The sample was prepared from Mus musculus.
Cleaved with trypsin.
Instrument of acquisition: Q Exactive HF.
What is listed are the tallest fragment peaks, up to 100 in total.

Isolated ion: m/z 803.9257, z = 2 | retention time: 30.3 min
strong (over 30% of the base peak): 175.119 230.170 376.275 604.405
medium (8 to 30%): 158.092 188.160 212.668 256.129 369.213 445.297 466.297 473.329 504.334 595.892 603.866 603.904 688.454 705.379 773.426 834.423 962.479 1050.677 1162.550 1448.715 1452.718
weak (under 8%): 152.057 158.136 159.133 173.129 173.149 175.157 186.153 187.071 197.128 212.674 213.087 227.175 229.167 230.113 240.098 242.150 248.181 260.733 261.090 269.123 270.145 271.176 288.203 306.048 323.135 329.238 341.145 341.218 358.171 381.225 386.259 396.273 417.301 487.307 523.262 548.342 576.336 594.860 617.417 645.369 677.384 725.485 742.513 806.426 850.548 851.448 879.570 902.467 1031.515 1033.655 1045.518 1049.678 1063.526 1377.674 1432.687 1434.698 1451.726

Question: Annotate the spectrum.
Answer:
mz,ion
175.119,y1 +R
288.203,y2 +I
645.369,y5 +TQQ
773.426,y6 +Q
902.467,y7 +E
1031.515,y8 +E
1162.550,y9 +M
445.297,b2 +SK(tmt)
576.336,b3 +M
705.379,b4 +E
834.423,b5 +E
962.479,b6 +Q
1063.526,b7 +T
158.092,y1-NH3
271.176,y2-NH3
1045.518,b7-H2O
523.262,b7-H2O²⁺
417.301,a2
548.342,a3
677.384,a4
806.426,a5
358.171,internal QTQ
230.170,cleaved tag

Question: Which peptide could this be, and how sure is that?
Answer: SK(tmt)MEEQTQQIR, near certain

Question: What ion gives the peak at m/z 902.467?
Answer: m/z 902.467 corresponds to y7, i.e. the last 7 residues (EQTQQIR), charge 1+.

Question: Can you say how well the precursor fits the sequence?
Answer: Using the theoretical m/z of 803.9246, one obtains an error of +1.3 ppm.

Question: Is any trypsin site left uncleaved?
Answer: Missed cleavage count: 1; located after K2.